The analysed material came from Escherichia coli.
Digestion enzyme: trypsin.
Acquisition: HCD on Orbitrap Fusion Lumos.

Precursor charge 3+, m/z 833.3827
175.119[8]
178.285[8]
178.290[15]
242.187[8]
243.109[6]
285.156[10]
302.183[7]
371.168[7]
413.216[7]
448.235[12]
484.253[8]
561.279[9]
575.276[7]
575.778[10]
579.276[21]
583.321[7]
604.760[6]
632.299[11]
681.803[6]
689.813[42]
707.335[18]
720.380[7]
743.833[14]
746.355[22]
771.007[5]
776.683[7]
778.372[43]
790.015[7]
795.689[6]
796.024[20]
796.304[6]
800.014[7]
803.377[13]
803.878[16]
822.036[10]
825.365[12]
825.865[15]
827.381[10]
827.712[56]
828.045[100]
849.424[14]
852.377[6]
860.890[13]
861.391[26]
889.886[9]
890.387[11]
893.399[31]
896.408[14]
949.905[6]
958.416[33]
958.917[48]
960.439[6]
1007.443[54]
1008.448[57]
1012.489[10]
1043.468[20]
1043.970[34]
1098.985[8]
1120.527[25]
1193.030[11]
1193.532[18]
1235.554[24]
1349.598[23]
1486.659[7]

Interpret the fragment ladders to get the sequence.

Precursor: m/z 833.3827; charge: 3+; neutral mass: 2497.126 Da.

Take water plus a proton (19.018) as the start and read the y series from the C-terminus:
y1 175.119: +156.101 = R
y3 448.235: +273.116 = a gap (could be C(+57.02) + L/I, or S + W, in either order)
y4 579.276: +131.041 = M
y5 707.335: +128.059 = Q
y6 778.372: +71.037 = A
y7 893.399: +115.027 = D
y8 1007.443: +114.044 = N
y9 1120.527: +113.084 = L/I
y10 1235.554: +115.027 = D
y11 1349.598: +114.044 = N
y12 1486.659: +137.061 = H
Final y -> MH+: 1011.47 = unidentified residues

b series (read from the N-terminus; start 1.007, a proton):
b 285.156: +284.149 = a gap (could be Q + R, in either order)
b 413.216: +128.060 = Q
b 484.253: +71.037 = A
b 583.321: +99.068 = V
b 720.380: +137.059 = H
b 849.424: +129.044 = E
b 1012.489: +163.065 = Y

From these steps alone: [284.149]QAVHEYHNDLNDAQM[273.116]R. I and L are not distinguished.

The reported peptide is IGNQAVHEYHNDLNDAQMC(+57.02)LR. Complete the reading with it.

Gap 284.149 -> IGN (284.148)
Gap 273.116 -> C(+57.02)L (273.115)
The peptide's calculated mass is 2497.123 Da.

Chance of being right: 0.99
Labelled peaks: [(175.119, "y1"), (243.109, "int(NQ)"), (285.156, "b3"), (371.168, "int(GNQA)"), (413.216, "b4"), (448.235, "y3"), (484.253, "b5"), (575.276, "b10++"), (575.778, "b10++ M+1"), (579.276, "y4"), (583.321, "b6"), (632.299, "b11++"), (689.813, "b12++"), (707.335, "y5"), (720.380, "b7"), (743.833, "y12++"), (746.355, "b13++"), (776.683, "y19+++"), (778.372, "y6"), (795.689, "y20+++"), (803.377, "b14++"), (803.878, "b14++ M+1"), (825.365, "y13++"), (825.865, "y13++ M+1"), (827.381, "p-H2O+++"), (827.712, "p-NH3+++"), (828.045, "p-NH3+++ M+1"), (849.424, "b8"), (852.377, "b15-NH3++"), (860.890, "b15++"), (861.391, "b15++ M+1"), (889.886, "y14++"), (890.387, "y14++ M+1"), (893.399, "y7"), (896.408, "b16++"), (949.905, "y15-NH3++"), (958.416, "y15++"), (958.917, "y15++ M+1"), (960.439, "b17++"), (1007.443, "y8"), (1008.448, "y8 M+1"), (1012.489, "b9"), (1043.468, "y17++"), (1043.970, "y17++ M+1"), (1098.985, "y18-NH3++"), (1120.527, "y9"), (1193.030, "y20++"), (1193.532, "y20++ M+1"), (1235.554, "y10"), (1349.598, "y11"), (1486.659, "y12")]